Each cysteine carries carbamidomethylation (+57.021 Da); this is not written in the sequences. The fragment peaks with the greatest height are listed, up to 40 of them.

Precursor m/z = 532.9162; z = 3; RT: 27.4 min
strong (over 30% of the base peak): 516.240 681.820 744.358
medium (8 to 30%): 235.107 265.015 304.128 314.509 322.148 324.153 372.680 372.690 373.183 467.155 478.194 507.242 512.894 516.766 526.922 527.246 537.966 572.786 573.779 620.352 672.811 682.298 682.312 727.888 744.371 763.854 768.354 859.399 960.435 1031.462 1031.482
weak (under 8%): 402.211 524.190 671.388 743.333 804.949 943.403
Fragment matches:
m/z 324.153: y(5) 2+
m/z 744.358: y(6)
m/z 372.690: y(6) 2+
m/z 859.399: y(7)
m/z 960.435: y(8)
m/z 1031.482: y(9)
m/z 516.240: y(9) 2+
m/z 572.786: y(10) 2+
m/z 681.820: y(12) 2+
m/z 235.107: b(2)
m/z 943.403: y(8)-NH3
m/z 507.242: y(9)-H2O 2+
m/z 672.811: y(12)-H2O 2+
m/z 304.128: b(3)-H2O
m/z 526.922: parent-H2O 3+
m/z 527.246: parent-NH3 3+
Best match: AYSMIATDPDNRDK - 0.99
Modifications: none
Calculated mass: 1595.7250 Da
Precursor error: +1.1 ppm
Bond coverage: 7 of 13
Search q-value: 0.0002
Protein match: GTP-binding protein (NEF87_000729, A0ABY6HPQ2)

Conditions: Sample species: Candidatus Lokiarchaeum ossiferum. Conditions of this sample: material: formaldehyde-crosslinked cell lysate; treatment: anti-Lokiactin antibody pull-down; extract: immunoprecipitation, on-bead digest. The enzyme used for digestion was trypsin. Spectrometer: timsTOF HT.